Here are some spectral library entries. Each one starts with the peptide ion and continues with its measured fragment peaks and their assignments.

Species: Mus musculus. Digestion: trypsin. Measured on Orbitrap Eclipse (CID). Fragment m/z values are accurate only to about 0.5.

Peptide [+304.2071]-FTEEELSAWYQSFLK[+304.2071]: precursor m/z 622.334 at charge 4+
282.76 100 y2++
430.41 40
451.59 999 y1
470.94 237 b5++
475.32 36
508.45 34
515.99 42
527.59 440 b6++
539.34 37
545.60 160 y6++
553.40 56 b2
562.19 219
564.51 549 y2
565.51 115 y2 iso1
566.42 51
571.08 331 b7++
571.94 40
586.83 35
594.43 115
597.59 617 b8-H2O++
601.36 100
602.02 38
605.12 43
606.59 158 b8++
613.46 70
629.58 34
630.28 37
636.14 156
638.44 241 y7++
639.15 153
641.88 139
664.54 43 b3-H2O
665.45 63
674.03 296 y8++
679.76 619
682.44 73 b3
699.36 136 b9++
700.03 55
708.78 101
711.47 64 y3
712.55 44
717.32 188 y9++
717.90 293
774.23 91 y10++
780.96 96 b10++
781.59 53
798.56 66 y4
811.52 66 b4
825.49 65
826.50 38
829.46 82
838.89 46
845.32 46
870.84 68
879.70 126 b12-H2O++
888.45 99 b12++
888.98 142
892.62 45
940.54 236 b5
941.51 81 b5 iso1
953.33 313 b13-H2O++
962.29 85 b13++
983.57 39
1211.61 42 b8
Assignment confidence: 99%

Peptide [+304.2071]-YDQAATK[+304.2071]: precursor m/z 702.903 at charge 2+
230.18 27
305.26 11
440.35 17
451.39 67 y1
468.34 56 b1
552.38 73 y2
583.35 258 b2
584.09 19
586.73 15
623.45 88 y3
644.34 14
645.43 14
667.39 19
668.08 11
670.89 80
671.55 18
675.42 12
676.78 10
680.93 20
683.54 12
684.78 34
687.17 26
688.34 15
694.24 203
711.62 32
782.42 76 b4
783.31 10 b4 iso1
804.57 14
805.59 55 y5-NH3
807.78 10
822.53 199 y5
823.58 15 y5 iso1
853.54 93 b5
879.65 10
883.98 41
884.77 21
936.48 12
937.53 106 y6
938.15 14
939.04 11
954.48 74 b6
972.80 20
974.30 18
975.01 37
975.79 12
1100.63 38
1175.71 133
1176.32 10
1228.66 30
1229.58 34
1230.76 10
1243.90 36
1244.72 19
1245.66 24
1246.65 999
1247.65 110
1248.58 51
1249.62 33
1250.55 31
1274.72 38
Assignment confidence: 99%